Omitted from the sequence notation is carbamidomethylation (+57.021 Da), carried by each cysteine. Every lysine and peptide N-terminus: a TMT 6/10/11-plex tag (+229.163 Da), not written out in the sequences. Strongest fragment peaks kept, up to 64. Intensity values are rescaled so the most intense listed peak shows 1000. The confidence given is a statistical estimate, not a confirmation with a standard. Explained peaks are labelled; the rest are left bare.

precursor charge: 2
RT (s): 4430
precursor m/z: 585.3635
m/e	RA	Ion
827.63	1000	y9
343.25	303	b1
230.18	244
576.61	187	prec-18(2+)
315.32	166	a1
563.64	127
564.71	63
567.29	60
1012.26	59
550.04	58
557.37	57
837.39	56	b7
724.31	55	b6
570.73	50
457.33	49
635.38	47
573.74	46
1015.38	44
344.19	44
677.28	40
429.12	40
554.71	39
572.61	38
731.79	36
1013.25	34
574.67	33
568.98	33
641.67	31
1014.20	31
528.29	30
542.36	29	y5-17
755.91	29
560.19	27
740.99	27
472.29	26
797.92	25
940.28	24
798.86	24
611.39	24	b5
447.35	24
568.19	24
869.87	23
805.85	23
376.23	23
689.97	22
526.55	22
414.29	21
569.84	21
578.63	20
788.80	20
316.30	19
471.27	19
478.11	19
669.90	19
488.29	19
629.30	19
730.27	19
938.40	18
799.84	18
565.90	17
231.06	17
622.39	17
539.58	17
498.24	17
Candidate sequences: {"LPGGGILTGR": 0.99}
Modifications: only the fixed ones; Chemical formula: C49[13C]4H93N14[15N]O14; Theoretical neutral mass: 1168.7131 Da; Mass error: -0.6 ppm; Intensity explained: 48%; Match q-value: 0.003; Protein match: P2X purinoceptor 3 (P2RX3, P56373); Location: 127-136; Neutral mass: 1168.712 Da; Residues whose order the peaks leave open: P2-G5, T8-R10

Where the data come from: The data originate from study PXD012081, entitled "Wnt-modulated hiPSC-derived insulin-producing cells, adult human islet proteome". Species sampled: Homo sapiens. Digestion protease: trypsin. Spectra from Orbitrap Fusion, fragmentation method CID. Low-resolution MS/MS; allow 0.5 m/z on fragment masses.